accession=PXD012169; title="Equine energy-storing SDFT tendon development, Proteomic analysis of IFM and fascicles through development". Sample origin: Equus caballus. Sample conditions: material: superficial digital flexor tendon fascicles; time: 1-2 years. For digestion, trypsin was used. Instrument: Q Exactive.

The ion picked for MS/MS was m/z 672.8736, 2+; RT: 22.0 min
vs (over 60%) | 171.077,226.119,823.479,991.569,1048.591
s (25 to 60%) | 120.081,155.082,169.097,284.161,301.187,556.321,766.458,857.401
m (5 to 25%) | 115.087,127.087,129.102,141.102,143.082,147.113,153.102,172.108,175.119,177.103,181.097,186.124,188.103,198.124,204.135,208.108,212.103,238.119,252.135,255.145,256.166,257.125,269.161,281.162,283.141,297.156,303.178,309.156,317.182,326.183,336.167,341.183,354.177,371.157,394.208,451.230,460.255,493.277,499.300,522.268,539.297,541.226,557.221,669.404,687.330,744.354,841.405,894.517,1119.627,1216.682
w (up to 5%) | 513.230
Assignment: AGPAGPAGPIGPVGAR
Confidence: 99%
Alternative assignments: none found
Elemental formula: C59H97N19O17
Mass error: +1.2 ppm
Matched intensity: 58%
Cleavages seen: 12 of 15
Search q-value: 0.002
Protein: Collagen type I alpha 1 chain (COL1A1, A0A9L0RB71)
Position in protein: 1060-1075
Species: Equus caballus
Observed mass: 1343.733 Da
Fragment ions:
mz,ion
991.57,y(11)
226.12,b(3)
1048.59,y(12)
823.48,y(9)
766.46,y(8)
556.32,y(6)
155.08,internal GP
169.10,internal PA
141.10,internal PA-CO
127.09,internal GP-CO
894.52,y(10)
1119.63,y(13)
269.16,a(4)
354.18,b(5)
326.18,a(5)
283.14,internal GPAG
175.12,y(1)
499.30,y(5)
297.16,b(4)
451.23,b(6)
303.18,y(3)
336.17,b(5)-H2O
1216.68,y(14)
198.12,a(3)
493.28,internal PAGPIG
208.11,b(3)-H2O
539.30,y(6)-NH3
669.40,y(7)
394.21,internal PAGPA
522.27,b(7)